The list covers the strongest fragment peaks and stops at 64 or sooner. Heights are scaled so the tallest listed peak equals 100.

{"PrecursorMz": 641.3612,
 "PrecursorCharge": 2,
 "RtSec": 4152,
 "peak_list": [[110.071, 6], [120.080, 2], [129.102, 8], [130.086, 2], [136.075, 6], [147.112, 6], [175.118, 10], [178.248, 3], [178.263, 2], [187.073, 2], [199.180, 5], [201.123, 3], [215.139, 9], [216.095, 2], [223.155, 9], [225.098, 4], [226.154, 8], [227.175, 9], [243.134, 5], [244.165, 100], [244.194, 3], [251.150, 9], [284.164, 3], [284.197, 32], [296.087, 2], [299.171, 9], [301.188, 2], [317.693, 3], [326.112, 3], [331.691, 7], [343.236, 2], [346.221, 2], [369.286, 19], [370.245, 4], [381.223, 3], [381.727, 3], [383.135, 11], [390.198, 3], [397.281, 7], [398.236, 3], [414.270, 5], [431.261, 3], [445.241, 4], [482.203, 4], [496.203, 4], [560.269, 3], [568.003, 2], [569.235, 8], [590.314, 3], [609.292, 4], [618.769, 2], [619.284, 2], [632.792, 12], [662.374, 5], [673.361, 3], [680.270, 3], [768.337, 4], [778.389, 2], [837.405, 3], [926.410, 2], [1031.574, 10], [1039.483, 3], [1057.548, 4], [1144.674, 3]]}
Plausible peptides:
#1 HIITLNSINEK (prob. 0.90)
Precursor mass error: -0.8 ppm; Explained intensity: 14%; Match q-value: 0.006; Neutral mass: 1280.708 Da
Matched peaks:
* 110.071 = immonium H
* 129.102 = y1-H2O
* 130.086 = y1-NH3
* 147.112 = y1
* 223.155 = a2
* 251.150 = b2
* 346.221 = b3-H2O
* 381.223 = b7-H2O++
* 390.198 = y3
* 590.314 = y5
* 1031.574 = y9

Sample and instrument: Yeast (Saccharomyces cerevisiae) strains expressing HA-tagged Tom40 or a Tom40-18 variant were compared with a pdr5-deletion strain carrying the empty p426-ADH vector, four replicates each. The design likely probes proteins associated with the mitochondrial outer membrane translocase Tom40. Proteins were subjected to digestion with trypsin. Fragmentation was carried out by HCD.